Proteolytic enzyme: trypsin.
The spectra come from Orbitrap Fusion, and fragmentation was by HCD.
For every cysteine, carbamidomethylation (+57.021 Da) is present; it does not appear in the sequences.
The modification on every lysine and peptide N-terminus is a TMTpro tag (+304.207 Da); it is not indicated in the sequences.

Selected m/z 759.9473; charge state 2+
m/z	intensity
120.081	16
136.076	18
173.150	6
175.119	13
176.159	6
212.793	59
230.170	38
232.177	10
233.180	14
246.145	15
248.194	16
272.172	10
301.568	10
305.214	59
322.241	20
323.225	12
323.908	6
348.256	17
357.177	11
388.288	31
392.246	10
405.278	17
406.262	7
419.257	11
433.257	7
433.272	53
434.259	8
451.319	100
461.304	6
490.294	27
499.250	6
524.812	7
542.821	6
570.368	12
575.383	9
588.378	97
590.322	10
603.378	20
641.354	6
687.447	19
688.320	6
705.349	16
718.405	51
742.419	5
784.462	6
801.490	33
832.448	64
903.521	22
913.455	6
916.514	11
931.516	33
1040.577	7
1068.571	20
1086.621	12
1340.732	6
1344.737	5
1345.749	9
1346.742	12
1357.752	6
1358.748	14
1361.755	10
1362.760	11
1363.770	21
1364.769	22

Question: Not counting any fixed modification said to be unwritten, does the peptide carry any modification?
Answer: No, there is none to report.

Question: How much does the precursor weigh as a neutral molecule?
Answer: The value is 1517.880 Da, the product of (m/z − 1.00728) and 2.

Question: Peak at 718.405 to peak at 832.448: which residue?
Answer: Observed difference: 114.043. Matching residue: asparagine (N). Residue mass: 114.043.

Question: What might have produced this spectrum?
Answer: QGLDNVHK
Assignment confidence: firm

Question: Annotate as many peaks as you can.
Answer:
305.214 cleaved tag
405.278 a1
433.272 b1
451.319 y1
490.294 b2
570.368 y2-H2O
575.383 a3
588.378 y2
603.378 b3
687.447 y3
718.405 b4
784.462 y4-NH3
801.490 y4
832.448 b5
903.521 a6
916.514 y5
931.516 b6
1040.577 a7
1068.571 b7
1086.621 y7